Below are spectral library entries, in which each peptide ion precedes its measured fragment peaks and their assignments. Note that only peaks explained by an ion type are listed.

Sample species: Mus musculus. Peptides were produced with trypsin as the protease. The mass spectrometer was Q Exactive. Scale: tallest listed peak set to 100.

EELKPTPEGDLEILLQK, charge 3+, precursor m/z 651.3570
#1 171.113:15% (internal PT-CO)
#2 199.108:31% (internal PT)
#3 199.181:10% (internal IL-CO)
#4 215.139:16% (internal EL-CO)
#5 227.103:26% (internal PE)
#6 227.175:35% (internal IL)
#7 231.098:14% (a2)
#8 241.082:14% (b2-H2O)
#9 242.150:12% (internal LQ)
#10 242.186:11% (internal LK)
#11 243.134:36% (internal EL)
#12 257.160:28% (y2-H2O)
#13 258.145:52% (y2-NH3)
#14 275.171:42% (y2)
#15 355.234:12% (internal LLQ)
#16 356.218:13% (internal LEI)
#17 388.255:61% (y3)
#18 399.151:66% (internal PEGD)
#19 425.203:11% (internal PTPE)
#20 501.340:81% (y4)
#21 597.253:30% (internal PTPEGD)
#22 614.423:89% (y5)
#23 627.851:40% (y11 2+)
#24 680.360:94% (b6-H2O)
#25 743.465:100% (y6)
#26 856.552:31% (y7)
#27 1028.600:42% (y9)
#28 1078.503:80% (b10-H2O)
#29 1254.687:13% (y11)
Confidence: 99%